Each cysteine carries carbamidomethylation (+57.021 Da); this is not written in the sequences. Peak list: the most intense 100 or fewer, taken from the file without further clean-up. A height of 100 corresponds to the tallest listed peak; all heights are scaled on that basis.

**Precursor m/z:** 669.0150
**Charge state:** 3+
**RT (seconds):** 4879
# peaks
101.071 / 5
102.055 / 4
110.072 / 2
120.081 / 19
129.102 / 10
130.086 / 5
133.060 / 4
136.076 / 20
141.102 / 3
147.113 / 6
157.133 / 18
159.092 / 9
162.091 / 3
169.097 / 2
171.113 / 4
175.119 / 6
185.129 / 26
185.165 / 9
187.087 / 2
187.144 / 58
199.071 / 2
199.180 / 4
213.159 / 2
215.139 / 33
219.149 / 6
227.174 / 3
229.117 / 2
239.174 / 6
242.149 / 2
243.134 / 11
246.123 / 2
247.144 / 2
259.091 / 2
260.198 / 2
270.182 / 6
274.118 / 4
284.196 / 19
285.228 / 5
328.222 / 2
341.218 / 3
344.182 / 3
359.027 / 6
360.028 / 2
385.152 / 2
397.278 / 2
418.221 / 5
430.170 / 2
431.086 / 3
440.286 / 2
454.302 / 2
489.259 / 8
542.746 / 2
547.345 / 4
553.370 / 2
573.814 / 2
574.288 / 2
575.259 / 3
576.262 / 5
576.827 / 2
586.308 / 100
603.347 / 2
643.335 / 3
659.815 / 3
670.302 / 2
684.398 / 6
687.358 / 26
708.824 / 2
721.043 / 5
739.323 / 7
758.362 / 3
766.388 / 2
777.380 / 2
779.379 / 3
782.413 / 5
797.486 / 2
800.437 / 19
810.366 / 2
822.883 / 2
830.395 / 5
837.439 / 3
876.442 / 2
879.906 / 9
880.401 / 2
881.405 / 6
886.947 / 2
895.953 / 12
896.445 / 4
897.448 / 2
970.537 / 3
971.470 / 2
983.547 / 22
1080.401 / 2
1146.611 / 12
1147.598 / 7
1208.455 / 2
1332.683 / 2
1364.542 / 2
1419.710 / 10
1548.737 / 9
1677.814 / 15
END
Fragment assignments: 102.055 (immonium E), 110.072 (immonium H), 129.102 (y1-H2O), 130.086 (y1-NH3), 136.076 (immonium Y), 147.113 (y1), 159.092 (immonium W), 187.144 (y3^2), 199.180 (int. LL-CO), 215.139 (b2), 227.174 (int. LL), 243.134 (int. LE), 246.123 (int. SW-CO), 259.091 (int. EE), 260.198 (y2), 274.118 (int. SW), 328.222 (b3), 547.345 (y5), 573.814 (y10^2), 586.308 (b5), 684.398 (y6), 766.388 (y13-NH3^2), 797.486 (y7), 830.395 (y14-H2O^2), 886.947 (y15-H2O^2), 895.953 (y15^2), 983.547 (y9), 1146.611 (y10), 1332.683 (y11), 1419.710 (y12), 1677.814 (y14)
Candidates, best first:
- TLLEESWYGEIHSSLLK: 99%
Elemental formula: C92H141N21O29 | Theoretical neutral mass: 2004.0204 Da | Precursor mass error: +1.4 ppm | Intensity explained: 52% | Protein: Dynein axonemal heavy chain 7 (Dhc36C, A0A6H2EJG3) | Protein positions: 319-335 | Observed mass: 2004.023 Da
Probably mixed in: ALVIGVYADEEDKNDAGILTPAGWR, 4+, precursor 669.10. Ions: 175.119 (y1), 185.129 (b2), 284.196 (b3), 397.278 (b4), 418.221 (y3), 454.302 (b5), 489.259 (y4), 553.370 (b6), 687.358 (y6), 800.437 (y7)

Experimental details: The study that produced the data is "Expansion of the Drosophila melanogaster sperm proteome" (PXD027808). Taxon: Drosophila melanogaster. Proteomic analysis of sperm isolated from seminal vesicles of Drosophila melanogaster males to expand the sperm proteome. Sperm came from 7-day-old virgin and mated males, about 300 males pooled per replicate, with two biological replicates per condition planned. The sample: strain: w1118; material: sperm from seminal vesicles; time: 7 days old; medium: cornmeal medium. The enzyme used for digestion was trypsin. Note that the instrument was Q Exactive.